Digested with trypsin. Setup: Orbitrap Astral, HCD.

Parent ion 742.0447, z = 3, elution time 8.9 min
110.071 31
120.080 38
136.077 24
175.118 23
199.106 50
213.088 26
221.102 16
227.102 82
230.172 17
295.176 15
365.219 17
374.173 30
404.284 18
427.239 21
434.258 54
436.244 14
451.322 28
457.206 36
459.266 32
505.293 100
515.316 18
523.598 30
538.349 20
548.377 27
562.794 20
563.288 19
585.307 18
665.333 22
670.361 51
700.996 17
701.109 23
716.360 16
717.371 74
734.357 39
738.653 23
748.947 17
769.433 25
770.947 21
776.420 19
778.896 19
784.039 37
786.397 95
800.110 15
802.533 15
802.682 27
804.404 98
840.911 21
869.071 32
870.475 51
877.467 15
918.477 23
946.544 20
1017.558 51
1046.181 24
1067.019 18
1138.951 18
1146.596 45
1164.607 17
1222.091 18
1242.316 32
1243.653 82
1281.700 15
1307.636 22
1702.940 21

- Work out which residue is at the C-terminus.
  R = arginine.

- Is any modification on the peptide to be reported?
  Yes - a TMTpro tag on the N-terminus and oxidation on M13.

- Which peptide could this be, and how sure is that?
  (tmtpro)-EAPDSLPEFTVQM(ox)GNLR (0.99)

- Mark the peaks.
  m/z 505.293: b2
m/z 804.404: b5
m/z 786.397: b5-H2O
m/z 717.371: b4
m/z 434.258: b1
m/z 870.475: y8-CH4SO
m/z 670.361: y6-CH4SO
m/z 734.357: y6
m/z 120.080: F immonium
m/z 459.266: y4
m/z 374.173: PEF internal
m/z 769.433: y7-CH4SO
m/z 175.118: y1
m/z 1307.636: y11

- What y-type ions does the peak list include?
  y1, y4, y6 and y11.

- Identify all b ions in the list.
  b1, b2, b4 and b5.